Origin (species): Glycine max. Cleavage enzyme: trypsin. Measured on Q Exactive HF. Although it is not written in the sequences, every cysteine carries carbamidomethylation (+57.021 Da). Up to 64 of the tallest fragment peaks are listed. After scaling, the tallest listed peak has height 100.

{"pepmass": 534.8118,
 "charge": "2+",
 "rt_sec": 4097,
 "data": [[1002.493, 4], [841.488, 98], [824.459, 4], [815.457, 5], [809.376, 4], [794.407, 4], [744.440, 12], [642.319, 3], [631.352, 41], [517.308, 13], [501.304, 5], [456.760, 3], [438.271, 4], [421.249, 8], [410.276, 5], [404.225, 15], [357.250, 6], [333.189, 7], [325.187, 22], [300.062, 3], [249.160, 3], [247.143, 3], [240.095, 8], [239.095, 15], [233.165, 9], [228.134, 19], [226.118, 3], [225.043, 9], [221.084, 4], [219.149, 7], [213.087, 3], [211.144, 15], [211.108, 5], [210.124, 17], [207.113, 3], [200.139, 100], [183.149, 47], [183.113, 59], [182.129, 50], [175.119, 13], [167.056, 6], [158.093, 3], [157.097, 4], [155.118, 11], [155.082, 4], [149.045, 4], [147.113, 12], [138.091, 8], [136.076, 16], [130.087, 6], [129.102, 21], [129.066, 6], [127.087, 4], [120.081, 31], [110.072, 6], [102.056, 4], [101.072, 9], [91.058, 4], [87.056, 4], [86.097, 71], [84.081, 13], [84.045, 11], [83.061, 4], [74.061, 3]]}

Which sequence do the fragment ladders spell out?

Precursor m/z 534.8118, charge 2+, neutral mass 1067.609 Da.

y series, read from the C-terminus, beginning at water plus a proton (19.018):
y1 175.119: +156.101 = R
y3 333.189: +158.070 = tentatively A + S, or G + T, order unknown
y4 404.225: +71.036 = A
y5 517.308: +113.083 = L/I
y6 631.352: +114.044 = N
y7 744.440: +113.088 = L/I
y8 841.488: +97.048 = P
What is left from the last y ion to MH+: 227.13 = tentatively A + R, or L/I + N, or Q + V, order unknown

In the b series, reading runs from the N-terminus and begins at a proton (1.007):
b2 228.134: +227.127 = tentatively A + R, or L/I + N, or Q + V, order unknown
b3 325.187: +97.053 = P
b4 438.271: +113.084 = L/I

Together the steps give [227.127]PLNLA[158.070]R, with each open stretch written as its mass. L = Leu or Ile.

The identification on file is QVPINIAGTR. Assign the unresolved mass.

The gap of 227.127 is QV, calculated 227.127.
The gap of 158.070 is GT, calculated 158.069.
Calculated mass 1067.609 Da; observed 1067.609 Da.

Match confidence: 99%
Peak identities: 74.061 -> imm(T), 84.045 -> imm(Q-NH3), 86.097 -> imm(L/I), 87.056 -> imm(N), 101.072 -> a1, 129.066 -> internal AG, 158.093 -> y1-NH3, 175.119 -> y1, 183.149 -> internal PI-CO, 200.139 -> a2, 210.124 -> b2-H2O, 211.108 -> b2-NH3, 211.144 -> internal PI, 228.134 -> b2, 325.187 -> b3, 333.189 -> y3, 404.225 -> y4, 410.276 -> a4, 421.249 -> y8^2, 438.271 -> b4, 517.308 -> y5, 631.352 -> y6, 744.440 -> y7, 824.459 -> y8-NH3, 841.488 -> y8